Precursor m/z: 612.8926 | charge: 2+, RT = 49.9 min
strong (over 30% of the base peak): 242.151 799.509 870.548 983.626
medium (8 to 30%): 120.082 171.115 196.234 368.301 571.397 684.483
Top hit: IGALADILAIVR (confidence 0.99)
PTMs: none
Molecular formula: C56H101N15O15
Calculated mass: 1223.7602 Da
Precursor error: +8.6 ppm
Intensity explained: 85%
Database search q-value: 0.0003
From protein: Acetoin utilization protein AcuB (SAMN02745218_02758, A0A1M5D9F2)
Protein positions: 151-162
Ion assignments: 870.548 = y8, 242.151 = b3, 799.509 = y7, 983.626 = y9, 171.115 = b2, 571.397 = y5, 684.483 = y6

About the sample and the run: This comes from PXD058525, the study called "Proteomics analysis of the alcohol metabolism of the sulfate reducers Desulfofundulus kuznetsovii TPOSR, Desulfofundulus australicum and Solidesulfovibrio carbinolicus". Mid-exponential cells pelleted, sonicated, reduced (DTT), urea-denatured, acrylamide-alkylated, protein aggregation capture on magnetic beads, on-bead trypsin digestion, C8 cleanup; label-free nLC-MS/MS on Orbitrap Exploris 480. Sample details: material: cells; genotype: wild type; treatment: electron donor: methanol; dose: 20 mM; medium: sulfate basal medium with cobalt and vitamin B12; time: mid-exponential phase. Enzyme: trypsin. The mass spectrometer used was Orbitrap Exploris 480, with HCD as the fragmentation method.